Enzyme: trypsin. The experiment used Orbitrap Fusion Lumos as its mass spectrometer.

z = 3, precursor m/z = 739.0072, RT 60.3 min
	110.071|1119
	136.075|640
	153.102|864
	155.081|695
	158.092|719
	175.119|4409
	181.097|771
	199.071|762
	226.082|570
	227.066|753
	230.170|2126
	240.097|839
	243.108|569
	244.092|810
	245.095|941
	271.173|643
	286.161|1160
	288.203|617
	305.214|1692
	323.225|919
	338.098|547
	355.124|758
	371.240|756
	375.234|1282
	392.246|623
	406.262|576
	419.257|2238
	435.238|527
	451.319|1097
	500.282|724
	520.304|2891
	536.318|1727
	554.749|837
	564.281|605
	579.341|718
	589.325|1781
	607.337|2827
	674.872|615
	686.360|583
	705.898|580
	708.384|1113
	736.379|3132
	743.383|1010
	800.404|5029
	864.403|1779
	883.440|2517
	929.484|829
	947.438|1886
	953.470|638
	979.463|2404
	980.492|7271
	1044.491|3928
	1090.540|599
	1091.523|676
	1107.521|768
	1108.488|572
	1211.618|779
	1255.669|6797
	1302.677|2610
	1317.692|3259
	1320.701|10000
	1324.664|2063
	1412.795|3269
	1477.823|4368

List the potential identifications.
{"[TMTpro]-NTSEQDQPM[Oxidation]GGWEM[Oxidation]IR": "very strong, 99%"}

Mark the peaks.
158.092 (y1-NH3) | 175.119 (y1) | 271.173 (y2-NH3) | 288.203 (y2) | 305.214 (tag ion) | 371.240 (y3-CH4SO) | 419.257 (b1) | 435.238 (y3) | 500.282 (y4-CH4SO) | 520.304 (b2) | 554.749 (y9++) | 564.281 (y4) | 579.341 (a3) | 589.325 (b3-H2O) | 607.337 (b3) | 686.360 (y5-CH4SO) | 708.384 (a4) | 736.379 (b4) | 743.383 (y6-CH4SO) | 800.404 (y7-CH4SO) | 864.403 (y7) | 947.438 (y8-CH4SO) | 979.463 (b6) | 1044.491 (y9-CH4SO) | 1107.521 (b7) | 1108.488 (y9)

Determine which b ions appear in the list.
b1, b2, b3, b4, b6 and b7.

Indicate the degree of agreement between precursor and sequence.
The theoretical m/z is 739.0075, which gives an error of -0.4 ppm.

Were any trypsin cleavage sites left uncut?
Count: 0.

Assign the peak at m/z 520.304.
Peak m/z 520.304 -> b2: the first 2 residues (NT), charge 1+.